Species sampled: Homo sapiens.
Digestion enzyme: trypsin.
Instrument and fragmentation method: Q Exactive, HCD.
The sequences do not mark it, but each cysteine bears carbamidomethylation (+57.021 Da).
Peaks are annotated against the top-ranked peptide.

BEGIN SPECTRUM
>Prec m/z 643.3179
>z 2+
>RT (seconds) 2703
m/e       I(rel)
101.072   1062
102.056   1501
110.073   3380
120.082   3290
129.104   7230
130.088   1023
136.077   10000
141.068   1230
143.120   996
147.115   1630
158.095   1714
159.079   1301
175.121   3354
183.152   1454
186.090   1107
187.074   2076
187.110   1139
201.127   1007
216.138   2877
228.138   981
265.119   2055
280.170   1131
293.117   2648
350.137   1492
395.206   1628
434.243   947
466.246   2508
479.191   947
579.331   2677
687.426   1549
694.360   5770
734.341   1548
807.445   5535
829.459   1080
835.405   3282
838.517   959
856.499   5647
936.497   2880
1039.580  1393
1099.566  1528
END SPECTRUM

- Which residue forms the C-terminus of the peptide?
  R = arginine.

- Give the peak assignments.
  y1+ +R = 175.121, y3+ +GY = 395.206, y4+ +A = 466.246, y5+ +I = 579.331, y6+ +D = 694.360, y7+ +I = 807.445, y8+ +E = 936.497, y9+ +Y = 1099.566, b2+ +GE = 187.074, b3+ +Y = 350.137, y1-NH3+ = 158.095, a2+ = 159.079, int. EY-CO = 265.119, int. EY = 293.117, Imm-E = 102.056, Imm-Y = 136.077

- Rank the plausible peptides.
  GEYEIDIAGYR
Confidence in the match: 0.99